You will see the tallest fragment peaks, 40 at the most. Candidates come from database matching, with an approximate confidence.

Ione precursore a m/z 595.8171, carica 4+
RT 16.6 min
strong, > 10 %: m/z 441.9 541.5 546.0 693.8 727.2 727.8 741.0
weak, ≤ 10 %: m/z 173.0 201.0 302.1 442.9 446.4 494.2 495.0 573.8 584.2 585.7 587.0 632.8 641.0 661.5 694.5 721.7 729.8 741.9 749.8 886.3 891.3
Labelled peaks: 201.0 -> b2; 585.7 -> b11²⁺; 693.8 -> y19³⁺; 741.0 -> b14-H2O²⁺
Peptide call: TVTPVDVGRDELTDPNSPLAKR
How sure: fairly confident, 90%
Mods: none
Formula: C101H170N30O36
Calculated monoisotopic mass: 2379.2394 Da
Intensity explained: 15%
Cleavages seen: 3 of 21
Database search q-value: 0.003
Observed mass: 2379.239 Da
Order taken from the database: T1-V2, P4-E11, L12-R22

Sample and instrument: Proteins were proteolysed with trypsin. Recorded on LTQ Orbitrap. Expect fragment mass errors of up to 0.5 m/z.